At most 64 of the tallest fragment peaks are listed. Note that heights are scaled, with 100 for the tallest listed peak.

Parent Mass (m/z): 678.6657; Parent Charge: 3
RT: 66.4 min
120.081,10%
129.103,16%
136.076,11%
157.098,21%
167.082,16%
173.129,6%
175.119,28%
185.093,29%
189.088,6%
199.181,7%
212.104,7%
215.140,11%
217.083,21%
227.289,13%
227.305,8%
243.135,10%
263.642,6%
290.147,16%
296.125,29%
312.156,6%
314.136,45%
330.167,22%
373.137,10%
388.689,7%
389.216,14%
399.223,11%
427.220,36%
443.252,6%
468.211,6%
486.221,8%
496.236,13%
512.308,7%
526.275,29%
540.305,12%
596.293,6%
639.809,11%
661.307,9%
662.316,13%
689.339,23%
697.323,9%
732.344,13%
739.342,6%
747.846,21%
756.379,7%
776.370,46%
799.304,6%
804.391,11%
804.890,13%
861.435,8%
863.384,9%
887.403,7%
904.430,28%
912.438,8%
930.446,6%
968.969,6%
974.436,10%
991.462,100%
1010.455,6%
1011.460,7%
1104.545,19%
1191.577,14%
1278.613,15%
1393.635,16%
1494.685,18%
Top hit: PSELLTDSSISQSYHVDR (prob. 99%)
Calculated mass: 2032.9702 Da | Precursor error: +2.5 ppm | Intensity explained: 83% | Observed mass: 2032.975 Da | Stretches of unproven order: none
Marked peaks: 136.08 [imm(Y)], 157.10 [a2], 167.08 [b2-H2O], 175.12 [y1], 185.09 [b2], 189.09 [int. SE-CO], 215.14 [int. LT], 217.08 [int. SE], 243.14 [int. EL], 263.64 [y4²⁺], 290.15 [y2], 296.13 [b3-H2O], 312.16 [int. SEL-H2O], 314.14 [b3], 330.17 [int. SEL], 388.69 [y6²⁺], 389.22 [y3], 399.22 [a4], 427.22 [b4], 443.25 [int. SELL], 496.24 [y8²⁺], 512.31 [a5], 526.28 [y4], 540.31 [b5], 596.29 [y10²⁺], 639.81 [y11²⁺], 689.34 [y5], 697.32 [y12²⁺], 747.85 [y13²⁺], 756.38 [b7], 776.37 [y6], 804.39 [y14²⁺], 804.89 [y14²⁺ 13C], 887.40 [y7-NH3], 904.43 [y7], 912.44 [b9-H2O], 930.45 [b9], 968.97 [y17²⁺], 974.44 [y8-NH3], 991.46 [y8], 1104.55 [y9], 1191.58 [y10], 1278.61 [y11], 1393.64 [y12], 1494.69 [y13]

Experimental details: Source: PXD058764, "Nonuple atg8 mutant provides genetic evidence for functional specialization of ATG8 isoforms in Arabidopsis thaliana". The sample was obtained from Arabidopsis thaliana. The enzyme used for digestion was trypsin. The instrument was Orbitrap Exploris 480, and the fragmentation method was HCD.